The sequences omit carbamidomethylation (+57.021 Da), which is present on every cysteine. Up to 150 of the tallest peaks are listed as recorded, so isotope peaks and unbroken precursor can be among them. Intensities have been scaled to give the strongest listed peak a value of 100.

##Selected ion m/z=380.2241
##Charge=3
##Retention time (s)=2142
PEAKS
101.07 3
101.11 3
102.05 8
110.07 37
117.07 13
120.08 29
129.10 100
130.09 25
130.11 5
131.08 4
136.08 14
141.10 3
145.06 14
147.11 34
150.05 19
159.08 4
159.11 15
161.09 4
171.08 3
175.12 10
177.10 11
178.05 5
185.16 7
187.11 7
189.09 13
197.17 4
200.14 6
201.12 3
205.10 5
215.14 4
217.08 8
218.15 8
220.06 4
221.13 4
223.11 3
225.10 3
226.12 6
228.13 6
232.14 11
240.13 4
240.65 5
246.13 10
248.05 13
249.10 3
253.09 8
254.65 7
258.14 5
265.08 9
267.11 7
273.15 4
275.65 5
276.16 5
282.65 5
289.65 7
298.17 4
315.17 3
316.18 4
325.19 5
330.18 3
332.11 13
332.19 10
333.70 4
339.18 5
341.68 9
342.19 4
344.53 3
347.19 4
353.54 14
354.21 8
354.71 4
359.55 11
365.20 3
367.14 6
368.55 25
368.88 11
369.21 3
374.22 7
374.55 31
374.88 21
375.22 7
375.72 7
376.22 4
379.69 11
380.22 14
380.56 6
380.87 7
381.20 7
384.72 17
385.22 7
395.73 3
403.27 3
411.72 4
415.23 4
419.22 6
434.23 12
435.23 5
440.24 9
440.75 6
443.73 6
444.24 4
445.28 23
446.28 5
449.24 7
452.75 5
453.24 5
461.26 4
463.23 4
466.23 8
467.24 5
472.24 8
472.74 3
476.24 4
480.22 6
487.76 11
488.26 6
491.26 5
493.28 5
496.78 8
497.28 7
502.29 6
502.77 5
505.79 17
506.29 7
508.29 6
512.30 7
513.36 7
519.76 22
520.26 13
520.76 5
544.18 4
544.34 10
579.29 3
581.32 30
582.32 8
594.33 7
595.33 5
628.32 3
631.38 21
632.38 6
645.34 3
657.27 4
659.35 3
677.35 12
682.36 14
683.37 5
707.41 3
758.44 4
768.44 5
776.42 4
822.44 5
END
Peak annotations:
m/z 147.11: y(1) +K
m/z 218.15: y(2) +A
m/z 332.19: y(3) +N
m/z 445.28: y(4) +L
m/z 544.34: y(5) +V
m/z 631.38: y(6) +S
m/z 768.44: y(7) +H
m/z 384.72: y(7)^2+
m/z 449.24: y(8)^2+ +E
m/z 505.79: y(9)^2+ +I
m/z 508.29: b(4)
m/z 254.65: b(4)^2+
m/z 298.17: b(5)^2+ +S
m/z 461.26: b(8)^2+ +VLN
m/z 496.78: b(9)^2+ +A
m/z 129.10: y(1)-H2O
m/z 130.09: y(1)-NH3
m/z 200.14: y(2)-H2O
m/z 201.12: y(2)-NH3
m/z 315.17: y(3)-NH3
m/z 375.72: y(7)-H2O^2+
m/z 440.24: y(8)-H2O^2+
m/z 497.28: y(9)-NH3^2+
m/z 354.21: b(3)-NH3
m/z 491.26: b(4)-NH3
m/z 246.13: b(4)-NH3^2+
m/z 289.65: b(5)-NH3^2+
m/z 339.18: b(6)-NH3^2+
m/z 395.73: b(7)-NH3^2+
m/z 452.75: b(8)-NH3^2+
m/z 101.11: a(1)
m/z 374.22: p-H2O^3+
m/z 374.55: p-NH3^3+
m/z 102.05: Imm-E
m/z 110.07: Imm-H
m/z 130.11: y(1)-H2O iso1
m/z 374.88: p-NH3^3+ iso1
m/z 375.22: p-NH3^3+ iso2
m/z 385.22: y(7)^2+ iso1
m/z 440.75: y(8)-H2O^2+ iso1
m/z 446.28: y(4) iso1
m/z 506.29: y(9)^2+ iso1
m/z 632.38: y(6) iso1
Best match: KIEHSVLNAK (99%)
PTMs: none | Elemental formula: C50H87N15O15 | Bonds covered: 9 of 9 | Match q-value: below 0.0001 | Stretches of unproven order: none

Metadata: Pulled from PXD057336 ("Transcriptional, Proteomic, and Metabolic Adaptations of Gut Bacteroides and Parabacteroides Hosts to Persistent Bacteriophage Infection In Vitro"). Proteolysis was carried out with trypsin. Tandem mass spectra were obtained on Orbitrap Exploris 480 by means of HCD fragmentation.